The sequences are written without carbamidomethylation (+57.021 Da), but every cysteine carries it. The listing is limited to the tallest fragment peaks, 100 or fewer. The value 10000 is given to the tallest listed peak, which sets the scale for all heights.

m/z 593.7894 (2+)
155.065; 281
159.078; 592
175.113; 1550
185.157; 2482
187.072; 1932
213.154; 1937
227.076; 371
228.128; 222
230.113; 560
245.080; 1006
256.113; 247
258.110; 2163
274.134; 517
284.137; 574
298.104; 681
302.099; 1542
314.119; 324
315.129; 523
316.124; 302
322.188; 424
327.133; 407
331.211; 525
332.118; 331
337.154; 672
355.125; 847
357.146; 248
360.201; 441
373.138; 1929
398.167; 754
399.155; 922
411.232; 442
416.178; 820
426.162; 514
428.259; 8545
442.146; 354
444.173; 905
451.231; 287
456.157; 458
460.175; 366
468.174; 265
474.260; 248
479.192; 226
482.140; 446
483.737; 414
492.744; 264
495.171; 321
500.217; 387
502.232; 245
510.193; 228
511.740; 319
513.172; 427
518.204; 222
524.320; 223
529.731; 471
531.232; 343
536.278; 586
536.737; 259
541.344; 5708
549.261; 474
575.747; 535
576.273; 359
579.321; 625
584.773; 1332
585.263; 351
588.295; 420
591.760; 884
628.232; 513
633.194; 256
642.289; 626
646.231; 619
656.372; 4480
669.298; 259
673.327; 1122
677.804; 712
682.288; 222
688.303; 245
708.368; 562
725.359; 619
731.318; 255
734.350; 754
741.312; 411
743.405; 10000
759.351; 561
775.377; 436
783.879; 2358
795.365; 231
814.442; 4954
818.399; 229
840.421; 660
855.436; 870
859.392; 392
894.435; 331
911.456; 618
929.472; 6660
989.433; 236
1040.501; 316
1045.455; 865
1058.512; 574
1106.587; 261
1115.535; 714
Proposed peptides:
1. AGEDASDLPGVR [99%]
Modified residues: none
Calculated mass: 1185.5626 Da
Intensity explained: 59%
Taxon: Toxoplasma gondii
Neutral mass: 1185.564 Da
Residues whose order the peaks leave open: G10-R12
Fragment ions:
  159.078 AS internal
  187.072 GE internal
  230.113 a3
  258.110 b3
  302.099 GED internal
  331.211 y3
  355.125 b4-18
  373.138 b4
  411.232 y4-17
  416.178 a5
  426.162 b5-18
  428.259 y4
  444.173 b5
  524.320 y5-17
  541.344 y5
  549.261 y11-18^2
  646.231 b7
  656.372 y6
  741.312 b8-18
  743.405 y7
  814.442 y8
  911.456 y9-18
  929.472 y9
  1040.501 y10-18
  1058.512 y10
  1115.535 y11

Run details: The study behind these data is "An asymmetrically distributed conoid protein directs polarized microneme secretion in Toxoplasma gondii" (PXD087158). Taxonomy: Toxoplasma gondii ME49. The sample: extract: streptavidin enrichment of biotinylated proteins, in-gel tryptic digest. Enzyme: trypsin.